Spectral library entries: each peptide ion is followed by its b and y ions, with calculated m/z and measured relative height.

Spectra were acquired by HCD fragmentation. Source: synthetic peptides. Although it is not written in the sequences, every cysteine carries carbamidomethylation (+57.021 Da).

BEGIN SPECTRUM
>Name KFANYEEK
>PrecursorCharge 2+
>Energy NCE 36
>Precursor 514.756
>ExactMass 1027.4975
# m/z,Rel. Int. %,ion
147.1128,61,y1
276.1554,44,y2
347.2078,10,b3
405.1980,35,y3
461.2507,7,b4
568.2613,37,y4
624.3140,14,b5
682.3043,31,y5
753.3414,100,y6
753.3566,100,b6
882.3992,14,b7
900.4098,91,y7
END SPECTRUM

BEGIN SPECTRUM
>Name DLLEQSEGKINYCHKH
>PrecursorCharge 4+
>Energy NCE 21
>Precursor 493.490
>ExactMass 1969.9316
# m/z,Rel. Int. %,ion
156.0768,12,y1
229.1183,24,b2
342.2024,3,b3
386.1942,1,y9^3
471.2449,1,b4
486.2294,1,y7^2
500.9053,10,y12^3
543.9194,24,y13^3
578.7877,4,y9^2
581.6141,100,y14^3
643.3090,3,y10^2
686.8250,11,y11^2
750.8542,13,y12^2
815.3755,4,y13^2
815.3781,4,b7
END SPECTRUM

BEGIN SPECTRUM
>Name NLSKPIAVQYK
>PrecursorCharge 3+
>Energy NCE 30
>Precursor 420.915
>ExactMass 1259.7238
# m/z,Rel. Int. %,ion
147.1128,13,y1
228.1343,21,b2
269.1552,9,y4^2
310.1761,40,y2
409.7422,46,y7^2
412.2554,1,b8^2
438.2347,35,y3
443.2613,1,b4
473.7896,7,y8^2
517.3057,4,y9^2
537.3031,56,y4
573.8477,1,y10^2
608.3402,78,y5
721.4243,18,y6
724.4352,1,b7
818.4771,100,y7
END SPECTRUM

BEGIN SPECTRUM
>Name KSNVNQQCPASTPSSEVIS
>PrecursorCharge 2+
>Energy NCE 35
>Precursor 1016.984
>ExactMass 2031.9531
# m/z,Rel. Int. %,ion
219.1339,36,y2
429.2456,39,b4
671.3471,25,b6
718.3618,23,y7
799.4057,76,b7
959.4363,100,b8
1127.5262,98,b10
1214.5582,36,b11
1315.6060,88,b12
END SPECTRUM

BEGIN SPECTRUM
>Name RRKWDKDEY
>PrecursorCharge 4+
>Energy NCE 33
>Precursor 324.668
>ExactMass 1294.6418
# m/z,Rel. Int. %,ion
157.1084,6,b2^2
182.0812,16,y1
221.1559,11,b3^2
248.1418,5,b5^3
290.8401,4,b6^3
313.2095,5,b2
314.1955,6,b4^2
329.1824,15,b7^3
371.7090,100,b5^2
435.7565,13,b6^2
441.3045,1,b3
493.2700,10,b7^2
627.3838,2,b4
742.4107,4,b5
END SPECTRUM

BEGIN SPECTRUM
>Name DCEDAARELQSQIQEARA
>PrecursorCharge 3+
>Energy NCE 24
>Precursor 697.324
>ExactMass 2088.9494
# m/z,Rel. Int. %,ion
246.1561,4,y2
276.0649,50,b2
287.6508,6,y5^2
317.1932,16,y3
344.1928,11,y6^2
405.1075,11,b3
446.2358,23,y4
451.7382,11,y8^2
474.1798,15,b8^2
515.7675,7,y9^2
520.1344,10,b4
530.7219,9,b9^2
574.2944,88,y5
591.1715,8,b5
594.7511,45,b10^2
638.2672,20,b11^2
687.3784,54,y6
702.2964,26,b12^2
714.8813,14,y12^2
750.3999,32,y13^2
758.8384,21,b13^2
785.9185,27,y14^2
815.4370,18,y7
843.4319,66,y15^2
902.4690,44,y8
907.9532,100,y16^2
947.3524,16,b8
1030.5276,12,y9
1060.4364,16,b9
1188.4950,18,b10
END SPECTRUM

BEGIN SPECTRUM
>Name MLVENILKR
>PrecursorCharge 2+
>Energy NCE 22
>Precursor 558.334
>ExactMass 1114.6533
# m/z,Rel. Int. %,ion
175.1190,24,y1
245.1318,94,b2
303.2139,12,y2
344.2002,28,b3
386.7374,7,y6^2
416.2980,13,y3
436.2716,100,y7^2
473.2428,13,b4
492.8137,40,y8^2
529.3820,6,y4
587.2858,4,b5
643.4250,39,y5
700.3698,11,b6
772.4676,64,y6
813.4539,7,b7
871.5359,93,y7
941.5488,5,b8
984.6201,13,y8
END SPECTRUM

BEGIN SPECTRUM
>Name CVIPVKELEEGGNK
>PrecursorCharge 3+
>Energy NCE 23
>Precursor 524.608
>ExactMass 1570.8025
# m/z,Rel. Int. %,ion
147.1128,2,y1
260.1064,35,b2
261.1557,1,y2
318.1772,1,y3
373.1904,18,b3
375.1987,4,y4
413.7282,3,b7^2
470.2702,2,b8^2
502.2564,3,y9^2
504.2412,6,y5
534.7916,1,b9^2
551.7906,2,y10^2
569.3116,2,b5
599.3128,1,b10^2
600.3170,100,y11^2
633.2839,6,y6
656.3343,3,b12^2
656.8590,89,y12^2
706.3932,3,y13^2
746.3679,3,y7
826.4492,2,b7
875.4105,3,y8
939.5332,1,b8
1003.5055,2,y9
END SPECTRUM

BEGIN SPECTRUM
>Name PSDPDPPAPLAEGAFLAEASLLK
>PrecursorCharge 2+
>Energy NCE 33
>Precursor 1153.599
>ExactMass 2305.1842
# m/z,Rel. Int. %,ion
147.1128,6,y1
185.0921,5,b2
260.1969,7,y2
300.1190,28,b3
373.2809,4,y3
397.1718,9,b4
460.3130,6,y4
512.1987,46,b5
531.3501,8,y5
609.2515,3,b6
660.3926,4,y6
731.4298,8,y7
777.3414,15,b8
844.5139,5,y8
898.0037,100,y18^2
991.5823,7,y9
1119.6409,9,y11
1319.7206,8,y13
1529.8574,29,y15
1600.8945,5,y16
1697.9473,10,y17
1795.0000,17,y18
END SPECTRUM

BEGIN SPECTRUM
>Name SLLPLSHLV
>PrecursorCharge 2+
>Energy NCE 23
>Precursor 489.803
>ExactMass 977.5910
# m/z,Rel. Int. %,ion
201.1234,58,b2
314.2074,22,b3
333.2027,29,y6^2
368.2292,1,y3
389.7447,30,y7^2
455.2613,3,y4
568.3453,3,y5
665.3981,100,y6
778.4822,21,y7
END SPECTRUM

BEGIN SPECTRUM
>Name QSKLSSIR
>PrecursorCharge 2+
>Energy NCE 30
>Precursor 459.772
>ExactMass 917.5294
# m/z,Rel. Int. %,ion
175.1190,49,y1
216.0979,4,b2
288.2030,7,y2
352.2267,20,y6^2
375.2350,21,y3
395.7427,5,y7^2
462.2671,100,y4
575.3511,92,y5
703.4461,42,y6
790.4781,14,y7
END SPECTRUM

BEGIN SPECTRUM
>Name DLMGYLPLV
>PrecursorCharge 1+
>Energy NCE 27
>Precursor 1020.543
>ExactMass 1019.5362
# m/z,Rel. Int. %,ion
229.1183,6,b2
231.1703,6,y2
328.2231,100,y3
360.1588,7,b3
417.1802,25,b4
441.3072,39,y4
580.2435,83,b5
693.3276,52,b6
790.3804,5,b7
903.4645,5,b8
END SPECTRUM

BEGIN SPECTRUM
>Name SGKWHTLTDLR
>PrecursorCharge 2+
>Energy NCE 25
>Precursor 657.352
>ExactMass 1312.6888
# m/z,Rel. Int. %,ion
175.1190,4,y1
273.1557,9,b3
288.2030,100,y2
403.2299,2,y3
428.2378,3,y7^2
459.2350,15,b4
504.2776,5,y4
521.2775,10,y8^2
585.3250,9,y9^2
596.2939,13,b5
617.3617,8,y5
697.3416,6,b6
718.4094,21,y6
810.4257,4,b7
855.4683,37,y7
911.4734,2,b8
1026.5004,65,b9
1041.5476,25,y8
1139.5844,3,b10
END SPECTRUM

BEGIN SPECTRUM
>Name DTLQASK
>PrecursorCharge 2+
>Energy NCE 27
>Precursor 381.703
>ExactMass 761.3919
# m/z,Rel. Int. %,ion
147.1128,18,y1
217.0819,30,b2
234.1448,23,y2
273.6659,6,y5^2
305.1819,40,y3
324.1898,4,y6^2
330.1660,1,b3
433.2405,46,y4
546.3246,100,y5
647.3723,3,y6
END SPECTRUM